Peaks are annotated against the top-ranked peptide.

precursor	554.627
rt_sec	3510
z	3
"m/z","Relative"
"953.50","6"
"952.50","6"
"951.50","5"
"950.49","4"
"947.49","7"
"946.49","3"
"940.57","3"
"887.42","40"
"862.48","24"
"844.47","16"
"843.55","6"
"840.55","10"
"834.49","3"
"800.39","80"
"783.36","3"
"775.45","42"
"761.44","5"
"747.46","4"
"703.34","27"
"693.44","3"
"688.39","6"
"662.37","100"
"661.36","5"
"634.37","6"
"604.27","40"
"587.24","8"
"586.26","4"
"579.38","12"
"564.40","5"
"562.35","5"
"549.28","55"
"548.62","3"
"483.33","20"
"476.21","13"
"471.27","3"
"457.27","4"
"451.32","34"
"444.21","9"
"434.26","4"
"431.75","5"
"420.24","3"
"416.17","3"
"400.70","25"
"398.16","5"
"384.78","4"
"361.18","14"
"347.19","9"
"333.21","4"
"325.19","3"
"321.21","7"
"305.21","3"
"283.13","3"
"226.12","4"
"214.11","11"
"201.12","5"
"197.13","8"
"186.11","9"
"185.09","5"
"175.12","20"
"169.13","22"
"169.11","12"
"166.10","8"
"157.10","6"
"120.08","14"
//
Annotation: 175.12 y1 +R, 361.18 y3 +AD, 476.21 y4 +D, 604.27 y5 +Q, 703.34 y6 +V, 800.39 y7 +P, 400.70 y7++, 887.42 y8 +S, 444.21 y8++, 434.26 b1 +[TMTpro]-E, 549.28 b2 +D, 662.37 b3 +L, 775.45 b4 +L, 862.48 b5 +S, 586.26 y5-H2O, 587.24 y5-NH3, 783.36 y7-NH3, 844.47 b5-H2O, 634.37 a3, 747.46 a4, 834.49 a5, 548.62 precursor-H2O+++, 157.10 SP-CO internal, 169.13 PV-CO internal, 185.09 SP internal, 197.13 PV internal, 201.12 LS internal, 325.19 PVQ internal, 305.21 intact tag
Best candidate: [TMTpro]-EDLLSPVQDADR (confidence 99%)
Monoisotopic mass: 1660.8593 Da; Intensity explained: 70%; Cleavages seen: 10 of 11; Protein: SLIT and NTRK-like protein 5 (Slitrk5, Q810B7); Species: Mus musculus

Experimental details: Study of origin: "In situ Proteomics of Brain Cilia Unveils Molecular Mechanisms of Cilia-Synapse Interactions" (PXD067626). In terms of species, the sample is from Mus musculus. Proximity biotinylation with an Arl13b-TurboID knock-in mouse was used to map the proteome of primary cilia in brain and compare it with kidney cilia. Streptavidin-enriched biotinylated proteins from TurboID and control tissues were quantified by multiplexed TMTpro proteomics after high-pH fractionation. Recorded for this sample: extract: streptavidin-enriched biotinylated proteins; fraction: fraction 1. The protein sample was treated with trypsin for digestion. Peptide fragmentation: HCD.